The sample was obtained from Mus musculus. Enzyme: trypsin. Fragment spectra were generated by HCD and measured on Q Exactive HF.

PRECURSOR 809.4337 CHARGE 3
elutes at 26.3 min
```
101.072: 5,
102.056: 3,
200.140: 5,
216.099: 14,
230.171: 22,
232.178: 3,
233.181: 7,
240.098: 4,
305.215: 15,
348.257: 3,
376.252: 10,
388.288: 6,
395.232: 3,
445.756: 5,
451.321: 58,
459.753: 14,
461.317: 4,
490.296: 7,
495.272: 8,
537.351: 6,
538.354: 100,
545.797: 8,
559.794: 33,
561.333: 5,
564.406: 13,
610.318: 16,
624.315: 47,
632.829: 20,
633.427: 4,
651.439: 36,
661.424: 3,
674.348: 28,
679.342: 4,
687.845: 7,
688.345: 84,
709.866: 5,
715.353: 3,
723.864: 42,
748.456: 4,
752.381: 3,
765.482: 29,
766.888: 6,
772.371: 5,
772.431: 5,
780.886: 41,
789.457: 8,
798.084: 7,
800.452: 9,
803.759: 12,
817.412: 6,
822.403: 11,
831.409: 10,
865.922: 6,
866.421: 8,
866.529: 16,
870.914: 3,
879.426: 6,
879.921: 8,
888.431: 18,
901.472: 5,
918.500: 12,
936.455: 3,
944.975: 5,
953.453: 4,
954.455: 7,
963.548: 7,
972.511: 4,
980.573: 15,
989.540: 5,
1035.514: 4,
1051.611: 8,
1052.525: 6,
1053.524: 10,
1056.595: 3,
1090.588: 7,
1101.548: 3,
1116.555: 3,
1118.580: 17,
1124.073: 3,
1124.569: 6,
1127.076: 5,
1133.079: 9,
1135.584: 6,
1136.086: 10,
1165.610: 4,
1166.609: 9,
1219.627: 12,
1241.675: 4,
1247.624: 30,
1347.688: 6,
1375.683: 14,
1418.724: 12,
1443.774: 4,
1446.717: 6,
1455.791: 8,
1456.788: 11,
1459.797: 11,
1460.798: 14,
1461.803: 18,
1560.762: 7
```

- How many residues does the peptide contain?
  Residue count: 16.

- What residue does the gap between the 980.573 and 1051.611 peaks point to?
  The spacing of 71.038 matches alanine (A), whose residue mass is 71.037.

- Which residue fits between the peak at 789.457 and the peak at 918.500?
  Taking the difference yields 129.043, in agreement with glutamate (E), residue mass 129.043.

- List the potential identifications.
  [TMTpro]-RQAEEAEEQANTNLSK[TMTpro] (0.99)

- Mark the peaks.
  101.072 -> Imm-Q, 102.056 -> Imm-E, 216.099 -> int(NT), 305.215 -> whole tag, 395.232 -> b4^2, 451.321 -> y1, 459.753 -> b5^2, 461.317 -> b1, 495.272 -> b6^2, 538.354 -> y2, 559.794 -> b7^2, 624.315 -> b8^2, 633.427 -> y3-18, 651.439 -> y3, 679.342 -> b9-18^2, 688.345 -> b9^2, 715.353 -> b10-17^2, 723.864 -> b10^2, 748.456 -> y4-17, 765.482 -> y4, 772.371 -> b11-17^2, 772.431 -> b4-17, 780.886 -> b11^2, 789.457 -> b4, 803.759 -> precursor-17^3, 822.403 -> b12-18^2, 831.409 -> b12^2, 866.529 -> y5, 879.426 -> b13-18^2, 879.921 -> b13-17^2, 888.431 -> b13^2, 901.472 -> b5-17, 918.500 -> b5, 936.455 -> b14-17^2, 944.975 -> b14^2, 963.548 -> y6-17, 972.511 -> b6-17, 980.573 -> y6, 989.540 -> b6, 1051.611 -> y7, 1090.588 -> a7, 1101.548 -> b7-17, 1118.580 -> b7, 1219.627 -> a8, 1247.624 -> b8, 1347.688 -> a9, 1375.683 -> b9, 1418.724 -> a10, 1446.717 -> b10, 1560.762 -> b11

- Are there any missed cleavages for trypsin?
  1 left uncut: after R1.

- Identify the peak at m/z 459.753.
  The ion observed at m/z 459.753 is b5^2. It represents the first 5 residues (RQAEE), charge 2+.

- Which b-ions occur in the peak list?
  b1, b4, b5, b6, b7, b8, b9, b10, b11, b12, b13 and b14.

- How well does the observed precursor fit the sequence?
  Computed m/z 809.4304, giving +4.1 ppm error.